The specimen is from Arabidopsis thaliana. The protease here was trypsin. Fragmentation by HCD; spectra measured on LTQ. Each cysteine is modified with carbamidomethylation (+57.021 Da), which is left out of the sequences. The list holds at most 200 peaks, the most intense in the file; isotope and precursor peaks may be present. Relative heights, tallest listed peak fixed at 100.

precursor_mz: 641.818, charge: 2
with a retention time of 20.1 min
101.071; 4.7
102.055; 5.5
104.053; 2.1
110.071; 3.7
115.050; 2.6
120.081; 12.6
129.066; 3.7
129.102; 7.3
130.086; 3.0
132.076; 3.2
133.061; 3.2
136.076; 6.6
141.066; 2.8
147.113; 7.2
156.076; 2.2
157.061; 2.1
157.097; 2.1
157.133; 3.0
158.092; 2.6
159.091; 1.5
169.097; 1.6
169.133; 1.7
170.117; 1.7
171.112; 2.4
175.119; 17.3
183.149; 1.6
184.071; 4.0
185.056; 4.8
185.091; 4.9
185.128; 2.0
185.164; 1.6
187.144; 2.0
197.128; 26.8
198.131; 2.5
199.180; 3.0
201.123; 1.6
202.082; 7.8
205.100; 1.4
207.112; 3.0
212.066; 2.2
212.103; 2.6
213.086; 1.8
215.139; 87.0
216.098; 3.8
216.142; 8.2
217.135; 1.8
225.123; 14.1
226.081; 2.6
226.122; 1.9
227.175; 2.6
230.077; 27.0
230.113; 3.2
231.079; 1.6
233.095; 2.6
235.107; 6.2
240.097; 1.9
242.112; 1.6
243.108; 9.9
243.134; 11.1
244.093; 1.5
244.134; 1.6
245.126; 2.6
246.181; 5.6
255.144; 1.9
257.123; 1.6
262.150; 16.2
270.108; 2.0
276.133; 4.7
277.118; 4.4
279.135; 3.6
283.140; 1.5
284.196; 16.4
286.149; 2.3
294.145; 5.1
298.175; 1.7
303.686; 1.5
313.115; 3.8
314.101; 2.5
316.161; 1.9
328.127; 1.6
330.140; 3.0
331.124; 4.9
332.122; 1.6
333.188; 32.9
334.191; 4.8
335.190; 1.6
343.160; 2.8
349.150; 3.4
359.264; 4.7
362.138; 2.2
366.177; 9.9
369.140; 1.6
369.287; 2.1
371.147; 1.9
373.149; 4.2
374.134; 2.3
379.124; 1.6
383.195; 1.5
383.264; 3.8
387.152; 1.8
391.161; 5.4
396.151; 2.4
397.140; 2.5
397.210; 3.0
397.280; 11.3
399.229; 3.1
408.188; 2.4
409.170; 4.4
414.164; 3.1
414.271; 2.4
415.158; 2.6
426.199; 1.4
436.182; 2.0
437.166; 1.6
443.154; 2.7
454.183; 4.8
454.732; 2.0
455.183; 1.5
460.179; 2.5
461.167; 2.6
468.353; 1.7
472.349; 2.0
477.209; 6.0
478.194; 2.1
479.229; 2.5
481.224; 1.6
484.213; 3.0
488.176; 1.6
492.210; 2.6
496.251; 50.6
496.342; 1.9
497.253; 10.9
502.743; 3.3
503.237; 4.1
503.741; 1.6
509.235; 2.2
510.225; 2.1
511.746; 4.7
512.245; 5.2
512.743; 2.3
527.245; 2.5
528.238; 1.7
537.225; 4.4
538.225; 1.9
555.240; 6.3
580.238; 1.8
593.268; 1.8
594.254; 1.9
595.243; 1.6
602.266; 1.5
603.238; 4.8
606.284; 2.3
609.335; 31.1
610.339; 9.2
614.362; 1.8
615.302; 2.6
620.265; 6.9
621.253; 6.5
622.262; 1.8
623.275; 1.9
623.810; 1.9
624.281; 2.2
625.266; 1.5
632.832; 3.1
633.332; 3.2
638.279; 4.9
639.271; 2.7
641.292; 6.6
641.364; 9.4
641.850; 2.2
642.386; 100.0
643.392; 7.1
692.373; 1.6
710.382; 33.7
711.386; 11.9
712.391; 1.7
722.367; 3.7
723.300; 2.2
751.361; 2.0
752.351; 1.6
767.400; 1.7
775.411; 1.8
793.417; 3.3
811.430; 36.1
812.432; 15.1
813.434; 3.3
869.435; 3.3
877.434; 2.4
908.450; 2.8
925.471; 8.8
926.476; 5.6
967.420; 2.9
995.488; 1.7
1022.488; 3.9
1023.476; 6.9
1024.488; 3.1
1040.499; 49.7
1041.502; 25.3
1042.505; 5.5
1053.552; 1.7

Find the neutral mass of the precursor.
The calculation (m/z − 1.00728) × 2 returns 1281.621 Da.

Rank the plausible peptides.
ELDNTTLYASR
Reliability: 0.99

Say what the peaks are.
102.055 a1, 136.076 immonium Y, 158.092 y1-NH3, 175.119 y1, 202.082 internal-DN-CO, 207.112 internal-YA-CO, 215.139 a2, 216.098 internal-NT, 216.142 a2 iso1, 225.123 b2-H2O, 230.077 internal-DN, 231.079 internal-DN iso1, 235.107 internal-YA, 243.134 b2, 245.126 y2-NH3, 262.150 y2, 313.115 internal-DNT-H2O, 316.161 y3-NH3, 331.124 internal-DNT, 333.188 y3, 334.191 y3 iso1, 343.160 internal-LDN, 397.210 y7-H2O(2+), 454.732 y8-NH3(2+), 479.229 y4-NH3, 496.251 y4, 497.253 y4 iso1, 511.746 y9-H2O(2+), 512.245 y9-NH3(2+), 512.743 y9-NH3(2+) iso1, 555.240 b5-H2O, 609.335 y5, 610.339 y5 iso1, 692.373 y6-H2O, 710.382 y6, 711.386 y6 iso1, 712.391 y6 iso2, 793.417 y7-H2O, 811.430 y7, 812.432 y7 iso1, 813.434 y7 iso2, 908.450 y8-NH3, 925.471 y8, 926.476 y8 iso1, 1022.488 y9-H2O, 1023.476 y9-NH3, 1024.488 y9-NH3 iso1, 1040.499 y9, 1041.502 y9 iso1, 1042.505 y9 iso2

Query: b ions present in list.
b2.

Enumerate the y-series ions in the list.
y1, y2, y3, y4, y5, y6, y7, y8 and y9.